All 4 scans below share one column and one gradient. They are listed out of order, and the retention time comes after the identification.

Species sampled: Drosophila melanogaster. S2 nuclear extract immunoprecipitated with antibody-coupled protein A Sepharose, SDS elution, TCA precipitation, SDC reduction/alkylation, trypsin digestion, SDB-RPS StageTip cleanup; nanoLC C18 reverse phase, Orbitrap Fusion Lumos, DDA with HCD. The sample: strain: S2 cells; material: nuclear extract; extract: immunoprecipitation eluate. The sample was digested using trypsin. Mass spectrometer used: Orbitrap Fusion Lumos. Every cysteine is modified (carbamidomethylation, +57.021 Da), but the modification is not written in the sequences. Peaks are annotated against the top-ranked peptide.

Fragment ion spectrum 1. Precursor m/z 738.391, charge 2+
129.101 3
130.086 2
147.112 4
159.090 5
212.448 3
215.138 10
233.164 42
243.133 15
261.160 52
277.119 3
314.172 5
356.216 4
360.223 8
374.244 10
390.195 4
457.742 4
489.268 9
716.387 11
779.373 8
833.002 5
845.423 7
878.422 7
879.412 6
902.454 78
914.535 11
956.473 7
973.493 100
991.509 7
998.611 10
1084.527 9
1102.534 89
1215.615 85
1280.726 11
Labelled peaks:
y9	973.493
y10	1102.534
y11	1215.615
y8	902.454
b2	261.160
a2	233.164
internal LE	243.133
y6	716.387
b3	374.244
internal LE-CO	215.138
y10-H2O	1084.527
y4	489.268
y3	360.223
y9-NH3	956.473
y7	845.423
internal LEA	314.172
internal LLE	356.216
y1	147.112
y1-H2O	129.101
y1-NH3	130.086
Peptide call: FLLEAGENIENVK
Match probability: 0.99
Other contenders: nothing close
Recorded at 51.1 min

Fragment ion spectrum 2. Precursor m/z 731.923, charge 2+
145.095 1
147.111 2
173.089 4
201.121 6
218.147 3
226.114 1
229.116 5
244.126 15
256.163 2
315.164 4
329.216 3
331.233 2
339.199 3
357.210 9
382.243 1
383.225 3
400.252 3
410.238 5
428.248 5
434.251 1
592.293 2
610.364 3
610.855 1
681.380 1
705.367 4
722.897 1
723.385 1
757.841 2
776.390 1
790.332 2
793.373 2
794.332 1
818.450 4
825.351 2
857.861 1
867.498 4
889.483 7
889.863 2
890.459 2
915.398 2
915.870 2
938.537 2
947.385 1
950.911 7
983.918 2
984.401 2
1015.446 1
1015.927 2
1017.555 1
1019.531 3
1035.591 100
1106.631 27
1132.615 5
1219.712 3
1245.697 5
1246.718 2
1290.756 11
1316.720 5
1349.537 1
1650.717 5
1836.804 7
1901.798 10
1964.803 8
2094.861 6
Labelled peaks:
y10	1035.591
y11	1106.631
b3	244.126
y13	1290.756
b4	357.210
y2-NH3	201.121
b12	1132.615
b5-H2O	410.238
b5	428.248
b13	1245.697
b14	1316.720
y8	867.498
b2	173.089
y2	218.147
a4	329.216
a5	400.252
y12	1219.712
y12++	610.364
b4-H2O	339.199
b11	1019.531
internal AAL	256.163
y3	331.233
y9	938.537
y1	147.111
y8++	434.251
a2	145.095
b3-H2O	226.114
Peptide call: TAALAPAHNTALLAK
Match probability: 0.99
Other contenders: nothing close
Recorded at 26.6 min

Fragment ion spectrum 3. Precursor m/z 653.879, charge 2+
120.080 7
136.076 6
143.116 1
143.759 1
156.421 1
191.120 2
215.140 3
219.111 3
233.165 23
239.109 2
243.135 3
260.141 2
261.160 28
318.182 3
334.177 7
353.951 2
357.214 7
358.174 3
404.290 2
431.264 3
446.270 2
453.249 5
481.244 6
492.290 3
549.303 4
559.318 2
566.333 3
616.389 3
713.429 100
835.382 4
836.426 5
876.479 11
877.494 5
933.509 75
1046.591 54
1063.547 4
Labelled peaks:
y7	713.429
y9	933.509
y10	1046.591
b2	261.160
a2	233.165
y8	876.479
internal IGY	334.177
imm(F)	120.080
y7++	357.214
internal FIGY	481.244
imm(Y)	136.076
b4	431.264
internal FIG	318.182
y4	446.270
Peptide call: LFIGYPGISAIR
Match probability: 0.99
Other contenders: nothing close
Recorded at 61.4 min

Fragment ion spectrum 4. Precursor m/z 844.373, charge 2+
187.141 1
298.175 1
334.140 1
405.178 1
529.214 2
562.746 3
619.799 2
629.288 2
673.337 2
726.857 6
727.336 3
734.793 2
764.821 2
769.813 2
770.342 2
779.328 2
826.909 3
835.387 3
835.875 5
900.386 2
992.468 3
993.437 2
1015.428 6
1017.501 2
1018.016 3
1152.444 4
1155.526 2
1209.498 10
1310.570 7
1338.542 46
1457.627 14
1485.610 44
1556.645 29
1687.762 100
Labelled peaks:
b11	1338.542
b12	1485.610
b13	1556.645
b10	1209.498
b8	1015.428
precursor-NH3++	835.875
y7-H2O	770.342
y6	673.337
b13-H2O++	769.813
b7	900.386
b12-NH3++	734.793
b4	529.214
internal GEFA	405.178
internal GEF	334.140
Peptide call: RPCDLEEDHGEFAI
Match probability: 0.99
Other contenders: nothing close
Recorded at 43.6 min